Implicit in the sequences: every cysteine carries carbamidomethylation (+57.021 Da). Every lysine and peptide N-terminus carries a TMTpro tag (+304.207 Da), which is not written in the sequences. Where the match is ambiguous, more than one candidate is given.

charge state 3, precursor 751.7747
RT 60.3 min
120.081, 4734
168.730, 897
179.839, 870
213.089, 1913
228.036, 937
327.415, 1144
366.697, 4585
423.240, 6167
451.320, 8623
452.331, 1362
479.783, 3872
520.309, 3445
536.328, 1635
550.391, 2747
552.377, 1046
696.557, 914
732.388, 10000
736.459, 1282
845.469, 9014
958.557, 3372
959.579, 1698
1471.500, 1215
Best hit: TNPDLLLAVFEDAVK
Certainty: 0.99
Modifications: only the fixed ones
Chemical formula: C91[13C]14H171N19[15N]4O30
Theoretical neutral mass: 2252.2913 Da
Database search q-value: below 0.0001
Protein: Zinc finger, C3H1-type containing (Zfc3h1, B2RT41)
Location: 1574-1588
Taxon: Mus musculus
Annotated peaks:
* 451.320 = y1
* 550.391 = y2
* 736.459 = y4
* 520.309 = b2
* 732.388 = b4
* 845.469 = b5
* 958.557 = b6
* 213.089 = int(PD)
* 120.081 = immonium F

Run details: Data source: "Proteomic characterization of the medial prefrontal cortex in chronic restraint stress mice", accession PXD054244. Origin (species): Mus musculus. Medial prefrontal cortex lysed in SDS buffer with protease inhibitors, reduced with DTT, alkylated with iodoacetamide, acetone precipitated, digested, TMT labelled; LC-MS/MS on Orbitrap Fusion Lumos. Sample conditions: material: medial prefrontal cortex. Proteolysis: trypsin. Measured on Orbitrap Fusion Lumos.